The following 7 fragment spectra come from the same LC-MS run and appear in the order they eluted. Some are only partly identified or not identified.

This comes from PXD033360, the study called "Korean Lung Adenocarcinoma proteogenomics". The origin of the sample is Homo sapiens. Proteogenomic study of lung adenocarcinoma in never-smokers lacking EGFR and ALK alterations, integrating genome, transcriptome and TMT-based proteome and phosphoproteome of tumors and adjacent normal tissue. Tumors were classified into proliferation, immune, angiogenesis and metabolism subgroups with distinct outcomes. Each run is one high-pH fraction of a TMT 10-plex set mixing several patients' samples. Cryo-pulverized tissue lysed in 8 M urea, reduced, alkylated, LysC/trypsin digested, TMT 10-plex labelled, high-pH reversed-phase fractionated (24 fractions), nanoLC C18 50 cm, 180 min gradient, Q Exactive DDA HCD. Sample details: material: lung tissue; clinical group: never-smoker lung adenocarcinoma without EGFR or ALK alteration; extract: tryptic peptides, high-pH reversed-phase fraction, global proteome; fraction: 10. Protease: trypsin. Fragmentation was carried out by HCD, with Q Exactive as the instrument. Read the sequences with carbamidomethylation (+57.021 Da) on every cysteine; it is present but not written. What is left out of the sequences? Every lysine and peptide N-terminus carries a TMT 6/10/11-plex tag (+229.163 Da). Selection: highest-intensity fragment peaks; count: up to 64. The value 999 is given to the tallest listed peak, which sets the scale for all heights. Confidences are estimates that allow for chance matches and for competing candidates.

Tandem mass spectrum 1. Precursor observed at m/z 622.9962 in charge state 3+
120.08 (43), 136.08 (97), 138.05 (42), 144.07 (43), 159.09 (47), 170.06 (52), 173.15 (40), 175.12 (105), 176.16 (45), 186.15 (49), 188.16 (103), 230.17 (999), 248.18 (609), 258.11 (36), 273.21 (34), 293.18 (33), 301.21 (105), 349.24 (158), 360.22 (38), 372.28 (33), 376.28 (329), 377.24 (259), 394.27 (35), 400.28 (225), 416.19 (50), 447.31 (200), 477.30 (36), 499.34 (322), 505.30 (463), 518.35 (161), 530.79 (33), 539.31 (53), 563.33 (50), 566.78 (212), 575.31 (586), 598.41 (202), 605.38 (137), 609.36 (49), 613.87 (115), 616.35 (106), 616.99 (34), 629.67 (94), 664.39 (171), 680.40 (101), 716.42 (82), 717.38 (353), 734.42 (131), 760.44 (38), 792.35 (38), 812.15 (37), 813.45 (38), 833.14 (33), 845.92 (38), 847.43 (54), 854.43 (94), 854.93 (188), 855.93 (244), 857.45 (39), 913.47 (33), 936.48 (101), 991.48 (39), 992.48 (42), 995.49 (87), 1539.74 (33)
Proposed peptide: FQPDGRSDESAAK selected as M+1 (prob. 0.99)
Modified residues: only the fixed ones; Calculated monoisotopic mass: 1864.9685 Da; Cleavages seen: 9 of 12; Protein: Pumilio homolog 3 (PUM3, Q15397)
Labelled peaks:
120.08 43 Imm-F
136.08 97 ?
138.05 42 ?
144.07 43 ?
159.09 47 ?
170.06 52 ?
173.15 40 ?
175.12 105 ?
176.16 45 ?
186.15 49 ?
188.16 103 ?
230.17 999 intact tag
248.18 609 ?
258.11 36 ?
273.21 34 ?
293.18 33 ?
301.21 105 ?
349.24 158 a1
360.22 38 ?
372.28 33 ?
376.28 329 y1
377.24 259 b1
394.27 35 ?
400.28 225 ?
416.19 50 DGRS internal
447.31 200 y2
477.30 36 a2
499.34 322 ?
505.30 463 b2
518.35 161 y3
530.79 33 ?
539.31 53 ?
563.33 50 ?
566.78 212 b8++
575.31 586 y9++
598.41 202 ?
605.38 137 y4
609.36 49 ?
613.87 115 ?
616.35 106 ?
616.99 34 prec-NH3+++
629.67 94 ?
664.39 171 ?
680.40 101 ?
716.42 82 y5-H2O
717.38 353 b4
734.42 131 y5
760.44 38 ?
792.35 38 ?
812.15 37 ?
813.45 38 ?
833.14 33 ?
845.92 38 ?
847.43 54 ?
854.43 94 ?
854.93 188 ?
855.93 244 ?
857.45 39 ?
913.47 33 b6-NH3
936.48 101 y7
991.48 39 ?
992.48 42 ?
995.49 87 ?
1539.74 33 ?

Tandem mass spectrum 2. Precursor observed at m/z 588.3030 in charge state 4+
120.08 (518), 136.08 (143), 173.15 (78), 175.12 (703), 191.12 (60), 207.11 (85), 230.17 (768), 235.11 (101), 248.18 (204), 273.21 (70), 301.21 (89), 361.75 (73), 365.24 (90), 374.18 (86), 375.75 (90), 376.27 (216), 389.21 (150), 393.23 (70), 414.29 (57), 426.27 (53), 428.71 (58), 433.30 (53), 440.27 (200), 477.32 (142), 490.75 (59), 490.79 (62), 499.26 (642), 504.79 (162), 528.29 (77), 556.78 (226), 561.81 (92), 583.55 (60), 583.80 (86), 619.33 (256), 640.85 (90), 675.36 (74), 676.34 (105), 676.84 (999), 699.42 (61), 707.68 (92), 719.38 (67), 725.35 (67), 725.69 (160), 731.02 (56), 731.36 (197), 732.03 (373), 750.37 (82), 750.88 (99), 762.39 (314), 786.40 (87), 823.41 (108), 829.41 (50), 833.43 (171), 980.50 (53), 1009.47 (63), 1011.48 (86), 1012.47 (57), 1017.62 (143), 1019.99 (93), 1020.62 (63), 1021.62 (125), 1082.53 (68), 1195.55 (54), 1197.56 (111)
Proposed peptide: YKEENDDFASFRVDR selected as M+1 (prob. 0.99)
Modified residues: only the fixed ones; Calculated monoisotopic mass: 2348.1803 Da; Cleavages seen: 11 of 14; Protein: Histidine-rich glycoprotein (HRG, P04196)
Labelled peaks:
120.08 518 Imm-F
136.08 143 Imm-Y
173.15 78 ?
175.12 703 y1
191.12 60 ?
207.11 85 SF-CO internal
230.17 768 intact tag
235.11 101 SF internal
248.18 204 ?
273.21 70 ?
301.21 89 ?
361.75 73 ?
365.24 90 a1
374.18 86 ?
375.75 90 b2++
376.27 216 ?
389.21 150 y3
393.23 70 b1
414.29 57 ?
426.27 53 ?
428.71 58 ?
433.30 53 ?
440.27 200 b3++
477.32 142 ?
490.75 59 y8-NH3++
490.79 62 ?
499.26 642 y8++
504.79 162 b4++
528.29 77 y4-NH3
556.78 226 y9++
561.81 92 b5++
583.55 60 prec-H2O++++
583.80 86 prec-NH3++++
619.33 256 b6++
640.85 90 ?
675.36 74 y5-NH3
676.34 105 ?
676.84 999 b7++
699.42 61 ?
707.68 92 ?
719.38 67 ?
725.35 67 ?
725.69 160 b14+++
731.02 56 ?
731.36 197 ?
732.03 373 ?
750.37 82 b8++
750.88 99 b8++ isotope
762.39 314 y6-NH3
786.40 87 ?
823.41 108 ?
829.41 50 b10++
833.43 171 y7-NH3
980.50 53 y8-NH3
1009.47 63 ?
1011.48 86 ?
1012.47 57 ?
1017.62 143 ?
1019.99 93 ?
1020.62 63 ?
1021.62 125 ?
1082.53 68 ?
1195.55 54 ?
1197.56 111 ?

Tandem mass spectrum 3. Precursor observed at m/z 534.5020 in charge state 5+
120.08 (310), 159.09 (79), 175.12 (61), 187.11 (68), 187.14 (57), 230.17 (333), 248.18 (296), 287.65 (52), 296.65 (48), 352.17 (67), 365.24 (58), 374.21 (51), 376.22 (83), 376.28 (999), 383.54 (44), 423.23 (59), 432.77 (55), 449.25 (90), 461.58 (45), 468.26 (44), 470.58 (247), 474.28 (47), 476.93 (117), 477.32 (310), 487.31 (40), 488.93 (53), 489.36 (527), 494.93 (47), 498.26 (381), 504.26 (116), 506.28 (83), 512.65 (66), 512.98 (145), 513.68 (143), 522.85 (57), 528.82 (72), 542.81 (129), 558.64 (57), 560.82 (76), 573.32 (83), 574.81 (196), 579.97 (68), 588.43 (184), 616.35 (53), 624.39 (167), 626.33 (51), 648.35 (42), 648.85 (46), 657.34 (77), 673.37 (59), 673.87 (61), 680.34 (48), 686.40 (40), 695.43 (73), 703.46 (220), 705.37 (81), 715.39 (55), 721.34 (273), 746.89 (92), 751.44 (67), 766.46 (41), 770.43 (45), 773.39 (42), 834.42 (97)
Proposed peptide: RLHDLM[+15.9949]HFNTLNNIDVIK selected as M+1 (prob. 0.95)
Modified residues: oxidation on M6; Calculated monoisotopic mass: 2666.4732 Da; Cleavages seen: 12 of 17; Protein: Cytosolic phospholipase A2 (PLA2G4A, P47712)
Labelled peaks:
120.08 310 Imm-F
159.09 79 ?
175.12 61 ?
187.11 68 ?
187.14 57 ?
230.17 333 intact tag
248.18 296 ?
287.65 52 ?
296.65 48 ?
352.17 67 ?
365.24 58 ?
374.21 51 ?
376.22 83 b4++
376.28 999 y1
383.54 44 b7+++
423.23 59 ?
432.77 55 b5++
449.25 90 ?
461.58 45 ?
468.26 44 ?
470.58 247 b9+++
474.28 47 ?
476.93 117 ?
477.32 310 ?
487.31 40 ?
488.93 53 ?
489.36 527 y2
494.93 47 ?
498.26 381 ?
504.26 116 b10+++
506.28 83 b6++
512.65 66 ?
512.98 145 ?
513.68 143 ?
522.85 57 ?
528.82 72 ?
542.81 129 ?
558.64 57 ?
560.82 76 ?
573.32 83 ?
574.81 196 b7++
579.97 68 b12+++
588.43 184 y3
616.35 53 ?
624.39 167 ?
626.33 51 ?
648.35 42 b8++
648.85 46 b8++ isotope
657.34 77 ?
673.37 59 ?
673.87 61 ?
680.34 48 ?
686.40 40 ?
695.43 73 ?
703.46 220 y4
705.37 81 b9++
715.39 55 ?
721.34 273 ?
746.89 92 b10-H2O++
751.44 67 b4
766.46 41 ?
770.43 45 ?
773.39 42 ?
834.42 97 ?

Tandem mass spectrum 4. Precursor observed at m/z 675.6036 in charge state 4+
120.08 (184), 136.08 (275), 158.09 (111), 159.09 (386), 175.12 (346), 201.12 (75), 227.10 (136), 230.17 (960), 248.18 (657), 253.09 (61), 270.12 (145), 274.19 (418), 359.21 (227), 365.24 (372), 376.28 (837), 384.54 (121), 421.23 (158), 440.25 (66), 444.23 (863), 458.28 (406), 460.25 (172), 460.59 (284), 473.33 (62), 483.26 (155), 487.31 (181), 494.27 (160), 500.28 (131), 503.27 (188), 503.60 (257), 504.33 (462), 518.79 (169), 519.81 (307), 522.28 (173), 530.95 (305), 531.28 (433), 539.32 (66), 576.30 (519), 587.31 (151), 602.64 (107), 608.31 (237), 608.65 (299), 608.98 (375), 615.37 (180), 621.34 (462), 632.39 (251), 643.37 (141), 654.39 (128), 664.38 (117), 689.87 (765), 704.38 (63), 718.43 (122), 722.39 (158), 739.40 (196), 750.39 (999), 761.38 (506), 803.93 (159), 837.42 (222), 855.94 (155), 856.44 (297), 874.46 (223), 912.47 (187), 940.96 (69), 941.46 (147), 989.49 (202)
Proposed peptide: LDRDGLHDLNVQCDWQQK selected as M+1 (prob. 0.98)
Modified residues: only the fixed ones; Calculated monoisotopic mass: 2697.3699 Da; Cleavages seen: 9 of 17; Protein: E3 ubiquitin-protein ligase HERC2 (HERC2, O95714)
Labelled peaks:
120.08 184 ?
136.08 275 ?
158.09 111 ?
159.09 386 Imm-W
175.12 346 ?
201.12 75 ?
227.10 136 ?
230.17 960 intact tag
248.18 657 ?
253.09 61 ?
270.12 145 ?
274.19 418 ?
359.21 227 ?
365.24 372 ?
376.28 837 y1
384.54 121 b8+++
421.23 158 ?
440.25 66 ?
444.23 863 ?
458.28 406 b2
460.25 172 b10+++
460.59 284 b10+++ isotope
473.33 62 ?
483.26 155 ?
487.31 181 y2-NH3
494.27 160 ?
500.28 131 ?
503.27 188 ?
503.60 257 ?
504.33 462 y2
518.79 169 b7++
519.81 307 ?
522.28 173 ?
530.95 305 ?
531.28 433 ?
539.32 66 ?
576.30 519 b8++
587.31 151 ?
602.64 107 ?
608.31 237 ?
608.65 299 ?
608.98 375 ?
615.37 180 y3-NH3
621.34 462 ?
632.39 251 y3
643.37 141 ?
654.39 128 ?
664.38 117 ?
689.87 765 b10++
704.38 63 ?
718.43 122 ?
722.39 158 ?
739.40 196 b11++
750.39 999 ?
761.38 506 ?
803.93 159 ?
837.42 222 ?
855.94 155 ?
856.44 297 ?
874.46 223 ?
912.47 187 ?
940.96 69 b14++
941.46 147 b14++ isotope
989.49 202 ?

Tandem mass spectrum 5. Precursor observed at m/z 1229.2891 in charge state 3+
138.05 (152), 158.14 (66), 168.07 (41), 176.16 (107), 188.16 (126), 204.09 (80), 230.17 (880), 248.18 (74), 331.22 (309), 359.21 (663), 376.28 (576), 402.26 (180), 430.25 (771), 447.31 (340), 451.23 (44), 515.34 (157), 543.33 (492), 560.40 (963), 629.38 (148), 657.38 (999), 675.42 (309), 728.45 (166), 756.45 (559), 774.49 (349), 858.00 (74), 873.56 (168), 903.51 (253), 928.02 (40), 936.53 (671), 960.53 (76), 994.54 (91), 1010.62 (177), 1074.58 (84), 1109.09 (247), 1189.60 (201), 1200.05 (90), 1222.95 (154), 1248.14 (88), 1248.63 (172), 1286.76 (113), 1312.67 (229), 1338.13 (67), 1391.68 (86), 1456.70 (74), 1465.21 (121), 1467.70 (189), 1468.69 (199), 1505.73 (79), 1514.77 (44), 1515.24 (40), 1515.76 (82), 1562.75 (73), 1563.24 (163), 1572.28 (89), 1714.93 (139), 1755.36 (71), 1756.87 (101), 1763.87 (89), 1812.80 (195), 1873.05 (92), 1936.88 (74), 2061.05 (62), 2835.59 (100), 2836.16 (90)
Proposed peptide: EALNVFGNDYDTEDGTGVRDYIHVVDLAK selected as M+2 (prob. 0.70) or EALNVFGN[+0.9840]DYDTEDGTGVRDYIHVVDLAK selected as M+1 (prob. 0.30)
Either deamidation, or the instrument picked a heavier isotope.
Protein: UDP-glucose 4-epimerase (GALE, Q14376)
Labelled peaks, assuming the first:
138.05 152 ?
158.14 66 ?
168.07 41 ?
176.16 107 ?
188.16 126 ?
204.09 80 ?
230.17 880 intact tag
248.18 74 ?
331.22 309 a1
359.21 663 b1
376.28 576 y1
402.26 180 a2
430.25 771 b2
447.31 340 y2
451.23 44 HVVD internal
515.34 157 a3
543.33 492 b3
560.40 963 y3
629.38 148 a4
657.38 999 b4
675.42 309 y4
728.45 166 a5
756.45 559 b5
774.49 349 y5
858.00 74 ?
873.56 168 y6
903.51 253 b6
928.02 40 y15-NH3++
936.53 671 y15++
960.53 76 b7
994.54 91 ?
1010.62 177 y7
1074.58 84 b8
1109.09 247 y18++
1189.60 201 b9
1200.05 90 ?
1222.95 154 prec-NH3+++
1248.14 88 y20++
1248.63 172 y20++ isotope
1286.76 113 y9
1312.67 229 ?
1338.13 67 ?
1391.68 86 ?
1456.70 74 ?
1465.21 121 ?
1467.70 189 b11
1468.69 199 ?
1505.73 79 y25-NH3++
1514.77 44 ?
1515.24 40 ?
1515.76 82 ?
1562.75 73 b26++
1563.24 163 ?
1572.28 89 ?
1714.93 139 ?
1755.36 71 ?
1756.87 101 ?
1763.87 89 ?
1812.80 195 b14
1873.05 92 ?
1936.88 74 ?
2061.05 62 ?
2835.59 100 ?
2836.16 90 ?

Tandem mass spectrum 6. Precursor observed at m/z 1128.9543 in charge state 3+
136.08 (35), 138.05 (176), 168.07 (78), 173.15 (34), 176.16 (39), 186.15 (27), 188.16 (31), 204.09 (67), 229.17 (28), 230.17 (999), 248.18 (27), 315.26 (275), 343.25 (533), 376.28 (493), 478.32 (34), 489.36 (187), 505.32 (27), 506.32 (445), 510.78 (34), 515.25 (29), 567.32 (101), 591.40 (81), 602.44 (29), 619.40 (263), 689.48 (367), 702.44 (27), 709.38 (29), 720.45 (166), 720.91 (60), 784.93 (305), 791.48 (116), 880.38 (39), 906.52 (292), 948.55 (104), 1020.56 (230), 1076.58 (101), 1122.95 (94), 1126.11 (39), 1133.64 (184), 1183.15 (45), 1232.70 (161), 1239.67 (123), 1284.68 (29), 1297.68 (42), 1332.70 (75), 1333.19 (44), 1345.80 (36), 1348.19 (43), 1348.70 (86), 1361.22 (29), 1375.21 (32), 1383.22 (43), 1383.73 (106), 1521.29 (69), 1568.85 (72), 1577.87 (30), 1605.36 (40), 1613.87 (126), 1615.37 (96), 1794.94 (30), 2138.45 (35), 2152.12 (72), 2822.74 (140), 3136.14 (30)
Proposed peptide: IYLTADNLVLNLQDESFTRGSDSLIK selected as M+1 (prob. 0.99)
Modified residues: only the fixed ones; Calculated monoisotopic mass: 3382.8390 Da; Cleavages seen: 16 of 25; Protein: Prohibitin-2 (PHB2, Q99623)
Labelled peaks:
136.08 35 Imm-Y
138.05 176 ?
168.07 78 ?
173.15 34 ?
176.16 39 ?
186.15 27 ?
188.16 31 ?
204.09 67 ?
229.17 28 ?
230.17 999 intact tag
248.18 27 ?
315.26 275 a1
343.25 533 b1
376.28 493 y1
478.32 34 a2
489.36 187 y2
505.32 27 ?
506.32 445 b2
510.78 34 ?
515.25 29 ?
567.32 101 ?
591.40 81 a3
602.44 29 y3
619.40 263 b3
689.48 367 y4
702.44 27 b4-H2O
709.38 29 ?
720.45 166 b4
720.91 60 ?
784.93 305 y12++
791.48 116 b5
880.38 39 ?
906.52 292 b6
948.55 104 y7
1020.56 230 b7
1076.58 101 y17++
1122.95 94 prec-NH3+++
1126.11 39 y18++
1133.64 184 b8
1183.15 45 ?
1232.70 161 b9
1239.67 123 y20++
1284.68 29 ?
1297.68 42 ?
1332.70 75 y22++
1333.19 44 ?
1345.80 36 b10
1348.19 43 b22++
1348.70 86 b22++ isotope
1361.22 29 ?
1375.21 32 ?
1383.22 43 y23++
1383.73 106 y23++ isotope
1521.29 69 y25++
1568.85 72 y12
1577.87 30 ?
1605.36 40 ?
1613.87 126 ?
1615.37 96 ?
1794.94 30 ?
2138.45 35 ?
2152.12 72 y17
2822.74 140 ?
3136.14 30 ?

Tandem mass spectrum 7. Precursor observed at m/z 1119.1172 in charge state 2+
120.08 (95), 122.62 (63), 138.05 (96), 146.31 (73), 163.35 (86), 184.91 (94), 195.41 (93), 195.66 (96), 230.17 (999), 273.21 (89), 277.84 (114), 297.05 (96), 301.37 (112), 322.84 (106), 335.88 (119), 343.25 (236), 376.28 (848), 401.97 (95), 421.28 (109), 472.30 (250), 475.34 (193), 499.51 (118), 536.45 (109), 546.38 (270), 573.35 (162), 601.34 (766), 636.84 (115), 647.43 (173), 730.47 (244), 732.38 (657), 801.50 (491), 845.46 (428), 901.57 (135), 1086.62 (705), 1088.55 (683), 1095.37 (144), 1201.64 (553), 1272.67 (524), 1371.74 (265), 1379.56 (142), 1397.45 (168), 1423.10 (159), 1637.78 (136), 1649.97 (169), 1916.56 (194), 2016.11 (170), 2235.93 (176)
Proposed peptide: LEEMINELAVAM[+15.9949]TAVK selected as M+1 (prob. 0.99)
Modified residues: oxidation on M12; Calculated monoisotopic mass: 2235.2260 Da; Cleavages seen: 13 of 15; Protein: Transmembrane emp24 domain-containing protein 2 (TMED2, Q15363)
Labelled peaks:
120.08 95 ?
122.62 63 ?
138.05 96 ?
146.31 73 ?
163.35 86 ?
184.91 94 ?
195.41 93 ?
195.66 96 ?
230.17 999 intact tag
273.21 89 ?
277.84 114 ?
297.05 96 ?
301.37 112 ?
322.84 106 ?
335.88 119 ?
343.25 236 b1
376.28 848 y1
401.97 95 ?
421.28 109 ?
472.30 250 b2
475.34 193 y2
499.51 118 ?
536.45 109 ?
546.38 270 y3
573.35 162 a3
601.34 766 b3
636.84 115 ?
647.43 173 y4
730.47 244 y5-CH4SO
732.38 657 b4
801.50 491 y6-CH4SO
845.46 428 b5
901.57 135 ?
1086.62 705 prec-CH4SO++
1088.55 683 b7
1095.37 144 ?
1201.64 553 b8
1272.67 524 b9
1371.74 265 b10
1379.56 142 ?
1397.45 168 ?
1423.10 159 ?
1637.78 136 ?
1649.97 169 ?
1916.56 194 ?
2016.11 170 ?
2235.93 176 ?